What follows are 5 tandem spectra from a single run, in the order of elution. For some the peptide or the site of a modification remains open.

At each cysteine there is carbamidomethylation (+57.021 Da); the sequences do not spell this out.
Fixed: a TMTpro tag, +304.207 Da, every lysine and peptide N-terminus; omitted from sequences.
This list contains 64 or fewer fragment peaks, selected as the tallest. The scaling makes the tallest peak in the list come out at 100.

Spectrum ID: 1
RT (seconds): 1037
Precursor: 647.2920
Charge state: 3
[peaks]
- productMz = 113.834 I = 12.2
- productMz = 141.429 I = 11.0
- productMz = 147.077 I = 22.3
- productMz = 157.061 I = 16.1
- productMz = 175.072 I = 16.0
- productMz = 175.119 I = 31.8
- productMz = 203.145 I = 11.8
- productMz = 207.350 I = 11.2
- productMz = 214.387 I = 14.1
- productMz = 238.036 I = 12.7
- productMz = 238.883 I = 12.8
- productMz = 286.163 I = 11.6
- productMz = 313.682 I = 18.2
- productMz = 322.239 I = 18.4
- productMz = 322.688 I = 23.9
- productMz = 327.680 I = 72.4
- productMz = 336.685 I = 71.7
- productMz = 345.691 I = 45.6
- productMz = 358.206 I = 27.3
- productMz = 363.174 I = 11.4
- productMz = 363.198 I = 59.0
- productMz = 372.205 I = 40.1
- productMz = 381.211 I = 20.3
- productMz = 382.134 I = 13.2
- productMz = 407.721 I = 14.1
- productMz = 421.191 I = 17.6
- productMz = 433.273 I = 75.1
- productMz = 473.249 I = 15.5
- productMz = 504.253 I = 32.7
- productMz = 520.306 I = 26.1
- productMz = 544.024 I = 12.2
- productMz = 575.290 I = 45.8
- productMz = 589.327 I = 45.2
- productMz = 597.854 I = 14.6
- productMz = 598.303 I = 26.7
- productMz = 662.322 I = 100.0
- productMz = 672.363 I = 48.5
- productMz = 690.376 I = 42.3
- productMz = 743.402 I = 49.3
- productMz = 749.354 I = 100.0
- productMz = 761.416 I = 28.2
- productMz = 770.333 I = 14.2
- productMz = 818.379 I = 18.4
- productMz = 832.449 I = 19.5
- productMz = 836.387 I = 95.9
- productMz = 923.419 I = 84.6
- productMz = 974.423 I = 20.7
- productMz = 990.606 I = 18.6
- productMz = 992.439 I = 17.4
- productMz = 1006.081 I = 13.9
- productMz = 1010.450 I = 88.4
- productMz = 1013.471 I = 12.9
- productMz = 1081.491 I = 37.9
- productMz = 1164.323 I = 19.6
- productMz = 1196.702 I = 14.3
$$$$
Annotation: {"y(1)": 175.12, "y(5)": 504.25, "y(6)": 575.29, "y(7)": 662.32, "y(8)": 749.35, "y(9)": 836.39, "y(10)": 923.42, "y(11)": 1010.45, "y(12)": 1081.49, "b(1)": 433.27, "b(2)": 520.31, "y(9)-H2O": 818.38, "y(11)-H2O": 992.44, "b(3)-H3PO4": 589.33, "b(4)-H3PO4": 690.38, "b(5)-H3PO4": 761.42, "b(6)-H3PO4": 832.45, "int(SS-CO)": 147.08, "int(SS-H2O)": 157.06, "int(SS)": 175.07}
Suggested sequence: QSS(ph)TAASSSSSANSGAR
Match probability: 90%
Next best: QS(ph)STAASSSSSANSGAR (prob. 5%)
The peaks do not settle the modification site.
Elemental formula: C65[13C]7H124N23[15N]2O35P
Calculated mass: 1938.8605 Da
Error: -3.3 ppm
Source protein: Protein shisa-2 homolog (SHISA2, Q6UWI4)
Residues: 180-196
Precursor neutral mass: 1938.854 Da

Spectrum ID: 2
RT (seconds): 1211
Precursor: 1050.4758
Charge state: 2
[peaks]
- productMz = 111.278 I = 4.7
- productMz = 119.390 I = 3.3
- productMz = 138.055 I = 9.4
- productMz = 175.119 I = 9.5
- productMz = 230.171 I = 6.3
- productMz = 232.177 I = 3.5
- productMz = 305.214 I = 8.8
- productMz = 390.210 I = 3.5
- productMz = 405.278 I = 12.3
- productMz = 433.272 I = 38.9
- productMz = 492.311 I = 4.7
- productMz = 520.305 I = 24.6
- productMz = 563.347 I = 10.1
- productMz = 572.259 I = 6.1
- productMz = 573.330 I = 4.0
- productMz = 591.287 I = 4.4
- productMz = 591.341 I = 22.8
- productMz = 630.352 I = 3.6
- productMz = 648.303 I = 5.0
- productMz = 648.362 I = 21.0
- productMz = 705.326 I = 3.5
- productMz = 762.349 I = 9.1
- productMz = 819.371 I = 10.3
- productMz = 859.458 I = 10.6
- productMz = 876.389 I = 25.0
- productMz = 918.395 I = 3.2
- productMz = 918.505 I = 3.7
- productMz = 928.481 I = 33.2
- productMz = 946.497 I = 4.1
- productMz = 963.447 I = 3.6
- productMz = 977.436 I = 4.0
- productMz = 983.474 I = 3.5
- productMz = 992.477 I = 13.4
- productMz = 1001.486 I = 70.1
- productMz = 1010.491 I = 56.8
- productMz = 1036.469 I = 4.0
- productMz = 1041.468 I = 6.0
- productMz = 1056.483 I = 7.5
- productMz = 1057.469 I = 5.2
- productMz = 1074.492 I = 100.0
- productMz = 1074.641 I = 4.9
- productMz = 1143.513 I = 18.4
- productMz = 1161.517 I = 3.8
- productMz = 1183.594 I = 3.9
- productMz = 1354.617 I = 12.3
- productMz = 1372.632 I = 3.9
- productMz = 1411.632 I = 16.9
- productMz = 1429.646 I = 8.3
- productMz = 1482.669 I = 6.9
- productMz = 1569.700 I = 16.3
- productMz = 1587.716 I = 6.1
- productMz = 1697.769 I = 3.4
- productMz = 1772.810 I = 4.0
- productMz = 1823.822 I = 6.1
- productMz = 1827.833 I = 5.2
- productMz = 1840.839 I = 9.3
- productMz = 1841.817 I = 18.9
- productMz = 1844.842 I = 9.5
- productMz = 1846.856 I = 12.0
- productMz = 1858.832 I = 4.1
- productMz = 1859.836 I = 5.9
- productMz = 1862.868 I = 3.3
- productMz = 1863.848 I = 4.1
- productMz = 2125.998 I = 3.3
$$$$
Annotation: {"y(1)": 175.12, "y(4)": 390.21, "y(7)": 591.29, "y(8)": 648.30, "y(9)": 705.33, "y(10)": 762.35, "y(11)": 819.37, "y(12)": 876.39, "y(13)": 977.44, "y(14)": 1074.49, "b(1)": 433.27, "b(2)": 520.31, "b(3)": 591.34, "b(4)": 648.36, "b(6)": 859.46, "y(14)-H2O": 1056.48, "y(14)-NH3": 1057.47, "y(15)-H3PO4": 1143.51, "y(15)-H3PO4^2+": 572.26, "y(17)-H3PO4": 1354.62, "y(18)-H3PO4": 1411.63, "y(19)-H3PO4": 1482.67, "y(20)-H3PO4": 1569.70, "b(3)-H2O": 573.33, "b(4)-H2O": 630.35, "b(7)-H3PO4": 928.48, "b(10)-H3PO4": 1183.59, "a(1)": 405.28, "a(2)": 492.31, "a(3)": 563.35, "p-H3PO4^2+": 1001.49, "p-H2O^2+": 1041.47, "cleaved tag": 305.21}
Suggested sequence: QSAGPNS(ph)PTGGGGGGGSGGTR
Match probability: 99%
Elemental formula: C73[13C]7H132N27[15N]2O35P
Calculated mass: 2098.9354 Da
Error: +0.8 ppm
Source protein: Zinc finger SWIM domain-containing protein 8 (ZSWIM8, A7E2V4)
Residues: 47-67
Precursor neutral mass: 2098.937 Da

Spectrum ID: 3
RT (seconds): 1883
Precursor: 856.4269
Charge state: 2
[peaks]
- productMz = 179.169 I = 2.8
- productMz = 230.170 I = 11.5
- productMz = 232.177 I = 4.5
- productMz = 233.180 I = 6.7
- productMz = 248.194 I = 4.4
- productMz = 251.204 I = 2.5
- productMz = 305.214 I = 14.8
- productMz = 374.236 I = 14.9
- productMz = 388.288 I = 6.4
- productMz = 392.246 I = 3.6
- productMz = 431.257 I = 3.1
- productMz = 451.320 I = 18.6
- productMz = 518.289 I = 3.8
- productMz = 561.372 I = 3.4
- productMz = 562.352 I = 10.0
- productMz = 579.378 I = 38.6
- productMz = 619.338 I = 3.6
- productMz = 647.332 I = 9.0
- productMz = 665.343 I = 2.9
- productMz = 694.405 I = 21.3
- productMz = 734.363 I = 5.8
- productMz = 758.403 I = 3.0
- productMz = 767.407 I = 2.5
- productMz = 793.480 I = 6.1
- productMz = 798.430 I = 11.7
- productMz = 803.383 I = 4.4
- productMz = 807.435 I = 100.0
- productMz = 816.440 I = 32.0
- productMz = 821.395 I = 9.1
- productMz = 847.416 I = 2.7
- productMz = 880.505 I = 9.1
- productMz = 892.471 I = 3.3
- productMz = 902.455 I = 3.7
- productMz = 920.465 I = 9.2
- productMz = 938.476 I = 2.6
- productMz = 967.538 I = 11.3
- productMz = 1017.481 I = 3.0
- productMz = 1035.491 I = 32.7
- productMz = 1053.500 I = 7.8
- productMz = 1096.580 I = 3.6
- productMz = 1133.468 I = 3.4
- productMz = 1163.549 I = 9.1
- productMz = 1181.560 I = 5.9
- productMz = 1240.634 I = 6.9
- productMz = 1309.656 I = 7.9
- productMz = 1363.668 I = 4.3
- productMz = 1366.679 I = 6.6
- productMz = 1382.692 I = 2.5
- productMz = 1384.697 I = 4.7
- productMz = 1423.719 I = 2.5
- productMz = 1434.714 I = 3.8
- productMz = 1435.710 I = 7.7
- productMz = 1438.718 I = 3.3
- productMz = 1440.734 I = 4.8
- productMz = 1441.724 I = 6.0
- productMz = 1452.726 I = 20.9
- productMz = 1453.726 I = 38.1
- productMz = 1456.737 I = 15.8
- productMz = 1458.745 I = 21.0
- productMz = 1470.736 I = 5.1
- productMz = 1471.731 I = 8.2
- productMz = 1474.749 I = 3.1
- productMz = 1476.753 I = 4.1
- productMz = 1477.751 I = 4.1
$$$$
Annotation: {"y(1)": 451.32, "y(2)": 579.38, "y(3)": 694.41, "y(4)": 793.48, "y(5)": 880.51, "y(6)": 967.54, "y(7)": 1096.58, "y(9)": 1240.63, "b(8)": 1133.47, "y(2)-H2O": 561.37, "y(2)-NH3": 562.35, "b(2)-H3PO4": 431.26, "b(3)-H3PO4": 518.29, "b(4)-H3PO4": 647.33, "b(5)-H3PO4": 734.36, "b(6)-H3PO4": 821.40, "b(7)-H3PO4": 920.47, "b(8)-H3PO4": 1035.49, "b(9)-H3PO4": 1163.55, "p-H3PO4^2+": 807.44, "p-H2O^2+": 847.42, "cleaved tag": 305.21}
Suggested sequence: S(ph)GSESSVDQK
Match probability: 90%
Next best: SGS(ph)ESSVDQK (prob. 5%)
The peaks do not settle the modification site.
Elemental formula: C55[13C]14H117N14[15N]4O29P
Calculated mass: 1710.8323 Da
Error: +4.1 ppm
Source protein: Serine/arginine repetitive matrix protein 2 (SRRM2, Q9UQ35)
Residues: 1517-1526
Precursor neutral mass: 1710.839 Da

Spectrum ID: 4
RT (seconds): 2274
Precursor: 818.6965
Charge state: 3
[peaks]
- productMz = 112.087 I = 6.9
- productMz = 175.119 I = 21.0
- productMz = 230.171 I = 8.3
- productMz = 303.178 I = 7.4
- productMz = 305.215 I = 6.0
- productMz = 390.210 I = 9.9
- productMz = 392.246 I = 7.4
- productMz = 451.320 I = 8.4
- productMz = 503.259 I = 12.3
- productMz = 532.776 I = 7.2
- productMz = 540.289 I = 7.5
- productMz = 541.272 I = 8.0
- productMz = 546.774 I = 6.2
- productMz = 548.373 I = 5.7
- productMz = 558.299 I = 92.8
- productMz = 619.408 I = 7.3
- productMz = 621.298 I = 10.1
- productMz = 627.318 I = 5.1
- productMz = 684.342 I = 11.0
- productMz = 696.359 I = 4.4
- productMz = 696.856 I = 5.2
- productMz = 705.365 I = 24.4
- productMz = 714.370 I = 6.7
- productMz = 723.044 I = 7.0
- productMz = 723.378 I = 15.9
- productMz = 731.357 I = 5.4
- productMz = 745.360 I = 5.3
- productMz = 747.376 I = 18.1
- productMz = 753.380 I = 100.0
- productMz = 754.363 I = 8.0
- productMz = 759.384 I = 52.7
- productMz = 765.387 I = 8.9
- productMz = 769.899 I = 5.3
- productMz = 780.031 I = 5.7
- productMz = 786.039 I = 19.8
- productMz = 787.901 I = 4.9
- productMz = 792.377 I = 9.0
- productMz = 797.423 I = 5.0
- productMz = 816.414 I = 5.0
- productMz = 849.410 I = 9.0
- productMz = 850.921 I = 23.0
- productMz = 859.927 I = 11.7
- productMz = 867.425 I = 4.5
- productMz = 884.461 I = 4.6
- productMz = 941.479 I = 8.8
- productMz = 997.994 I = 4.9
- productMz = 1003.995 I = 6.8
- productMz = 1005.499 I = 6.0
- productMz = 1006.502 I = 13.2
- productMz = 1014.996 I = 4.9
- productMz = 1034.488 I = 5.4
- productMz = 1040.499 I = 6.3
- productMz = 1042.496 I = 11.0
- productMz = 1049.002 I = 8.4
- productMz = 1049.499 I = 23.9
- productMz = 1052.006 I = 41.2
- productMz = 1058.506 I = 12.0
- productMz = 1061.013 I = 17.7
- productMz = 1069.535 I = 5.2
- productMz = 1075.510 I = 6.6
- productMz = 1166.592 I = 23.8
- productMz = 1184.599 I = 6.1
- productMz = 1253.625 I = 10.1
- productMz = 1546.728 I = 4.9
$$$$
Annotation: {"y(1)": 175.12, "y(2)": 303.18, "y(3)": 390.21, "y(5)": 558.30, "b(1)": 392.25, "y(5)-H2O": 540.29, "y(5)-NH3": 541.27, "y(6)-H3PO4": 627.32, "y(7)-H3PO4": 684.34, "y(8)-H3PO4": 797.42, "y(9)-H3PO4": 884.46, "y(10)-H3PO4": 941.48, "y(12)-H3PO4": 1069.54, "y(13)-H3PO4": 1166.59, "y(14)-H3PO4": 1253.63, "y(15)-H3PO4^2+": 705.37, "b(3)-H3PO4": 621.30, "b(5)-H3PO4": 849.41, "b(6)-H3PO4^2+": 503.26, "b(7)-H3PO4^2+": 546.77, "b(12)-H3PO4^2+": 731.36, "b(13)-H3PO4^2+": 787.90, "b(14)-H3PO4^2+": 816.41, "p-H3PO4^3+": 786.04, "immonium R-NH3": 112.09, "cleaved tag": 305.22}
Suggested sequence: SCS(ph)IDRSPGAGSLGS(ph)PASQR
Match probability: 80%
Next best: S(ph)CSIDRSPGAGSLGS(ph)PASQR (prob. 15%)
The peaks do not settle the modification site.
Source protein: LIM domain kinase 1 (LIMK1, P53667)
Residues: 296-315
Precursor neutral mass: 2453.068 Da

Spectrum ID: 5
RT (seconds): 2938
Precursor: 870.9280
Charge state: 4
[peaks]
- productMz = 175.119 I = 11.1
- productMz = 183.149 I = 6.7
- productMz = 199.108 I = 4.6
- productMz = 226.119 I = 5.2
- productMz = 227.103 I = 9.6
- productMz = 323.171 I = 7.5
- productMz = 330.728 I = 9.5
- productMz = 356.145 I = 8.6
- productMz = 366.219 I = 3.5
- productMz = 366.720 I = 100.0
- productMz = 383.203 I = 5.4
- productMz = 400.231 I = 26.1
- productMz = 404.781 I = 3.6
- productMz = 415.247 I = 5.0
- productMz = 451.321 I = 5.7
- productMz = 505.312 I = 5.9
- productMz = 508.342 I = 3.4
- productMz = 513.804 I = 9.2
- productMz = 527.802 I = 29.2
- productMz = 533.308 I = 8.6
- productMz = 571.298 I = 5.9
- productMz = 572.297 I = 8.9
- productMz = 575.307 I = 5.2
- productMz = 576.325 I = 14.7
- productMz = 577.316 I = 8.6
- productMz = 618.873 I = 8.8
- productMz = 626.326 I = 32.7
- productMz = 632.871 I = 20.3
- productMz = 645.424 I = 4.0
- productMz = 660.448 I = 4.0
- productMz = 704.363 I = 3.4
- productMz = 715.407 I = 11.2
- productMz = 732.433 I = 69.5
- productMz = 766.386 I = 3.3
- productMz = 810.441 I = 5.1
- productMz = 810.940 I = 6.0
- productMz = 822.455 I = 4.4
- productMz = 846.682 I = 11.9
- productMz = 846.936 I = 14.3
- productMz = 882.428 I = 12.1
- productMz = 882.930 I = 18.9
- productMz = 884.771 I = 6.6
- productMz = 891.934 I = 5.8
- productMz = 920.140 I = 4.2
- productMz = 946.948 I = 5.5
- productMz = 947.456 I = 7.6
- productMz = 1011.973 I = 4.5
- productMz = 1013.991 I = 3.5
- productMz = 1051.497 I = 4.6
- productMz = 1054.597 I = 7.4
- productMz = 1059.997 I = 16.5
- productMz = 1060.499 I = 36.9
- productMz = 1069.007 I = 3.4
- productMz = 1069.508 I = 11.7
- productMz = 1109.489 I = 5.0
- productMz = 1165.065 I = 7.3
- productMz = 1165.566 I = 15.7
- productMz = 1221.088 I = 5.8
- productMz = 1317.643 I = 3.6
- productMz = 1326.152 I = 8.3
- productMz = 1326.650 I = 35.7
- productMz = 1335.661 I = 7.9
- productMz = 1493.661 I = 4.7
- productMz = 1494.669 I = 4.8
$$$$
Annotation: {"y(1)": 175.12, "y(3)": 400.23, "y(5)": 626.33, "b(4)": 732.43, "b(4)^2+": 366.72, "b(5)^2+": 415.25, "b(7)": 1054.60, "b(7)^2+": 527.80, "b(8)^2+": 576.33, "b(9)^2+": 632.87, "b(12)^2+": 810.44, "y(3)-NH3": 383.20, "y(7)-H3PO4": 766.39, "y(16)-H3PO4^2+": 882.43, "y(17)-H3PO4^2+": 946.95, "y(19)-H3PO4^2+": 1060.00, "y(21)-H3PO4^2+": 1165.07, "y(24)-H3PO4^2+": 1326.15, "b(4)-NH3": 715.41, "int(PE-CO)": 199.11, "int(PQ)": 226.12, "int(PE)": 227.10, "int(PPQ)": 323.17, "int(PEE)": 356.15, "int(PPQPL)": 533.31, "b(12)^2+ isotope": 810.94, "y(16)-H3PO4^2+ isotope": 882.93, "y(17)-H3PO4^2+ isotope": 947.46, "y(19)-H3PO4^2+ isotope": 1060.50, "y(21)-H3PO4^2+ isotope": 1165.57}
Suggested sequence: RVGDPPQPLPEEPMEVQGAERAS(ph)PEPQR
Match probability: 90%
Elemental formula: C139[13C]7H236N41[15N]2O51PS
Calculated mass: 3479.6829 Da
Error: -0.0 ppm
Source protein: Large proline-rich protein BAG6 (BAG6, P46379)
Residues: 942-969
Precursor neutral mass: 3479.683 Da

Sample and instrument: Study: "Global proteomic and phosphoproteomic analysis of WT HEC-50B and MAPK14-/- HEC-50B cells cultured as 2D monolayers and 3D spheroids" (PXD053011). Taxon: Homo sapiens. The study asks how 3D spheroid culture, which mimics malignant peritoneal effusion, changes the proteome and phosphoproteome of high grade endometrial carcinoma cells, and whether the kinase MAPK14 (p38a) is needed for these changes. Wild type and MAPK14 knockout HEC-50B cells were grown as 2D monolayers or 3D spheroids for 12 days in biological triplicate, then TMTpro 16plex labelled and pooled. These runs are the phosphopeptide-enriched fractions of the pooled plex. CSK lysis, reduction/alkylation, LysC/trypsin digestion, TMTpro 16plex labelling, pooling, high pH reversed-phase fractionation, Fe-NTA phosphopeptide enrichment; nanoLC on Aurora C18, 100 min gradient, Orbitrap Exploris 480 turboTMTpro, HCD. Recorded for this sample: strain: HEC-50B; material: cells; time: 12 days culture; extract: phosphopeptides (Fe-NTA enrichment); mixed conditions: wild type and MAPK14 knockout, 2D monolayer and 3D spheroid; fraction: 4. The digestion used trypsin. Precursors were fragmented using HCD; instrument: Orbitrap Exploris 480.